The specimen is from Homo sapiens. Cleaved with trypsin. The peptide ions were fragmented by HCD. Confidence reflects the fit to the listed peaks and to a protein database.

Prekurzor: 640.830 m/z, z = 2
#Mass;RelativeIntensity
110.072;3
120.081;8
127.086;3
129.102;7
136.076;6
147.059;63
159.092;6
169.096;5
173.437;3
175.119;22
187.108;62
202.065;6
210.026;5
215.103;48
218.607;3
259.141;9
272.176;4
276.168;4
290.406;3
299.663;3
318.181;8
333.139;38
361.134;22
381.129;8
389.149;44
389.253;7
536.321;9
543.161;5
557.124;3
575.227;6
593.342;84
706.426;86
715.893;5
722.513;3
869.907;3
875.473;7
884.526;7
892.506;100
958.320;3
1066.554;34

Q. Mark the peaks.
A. 175.12 [y1 +R]; 276.17 [y2 +T]; 389.25 [y3 +L]; 536.32 [y4 +F]; 593.34 [y5 +G]; 706.43 [y6 +I]; 892.51 [y7 +W]; 389.15 [b3 +(+43.01)-DVM]; 575.23 [b4 +W]; 259.14 [y2-NH3]; 875.47 [y7-NH3]; 318.18 [int(IGF)]; 120.08 [Imm-F]; 159.09 [Imm-W]

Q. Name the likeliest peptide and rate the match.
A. (+43.01)-DVMWIGFLTR (firm)

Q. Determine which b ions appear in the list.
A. b3 and b4.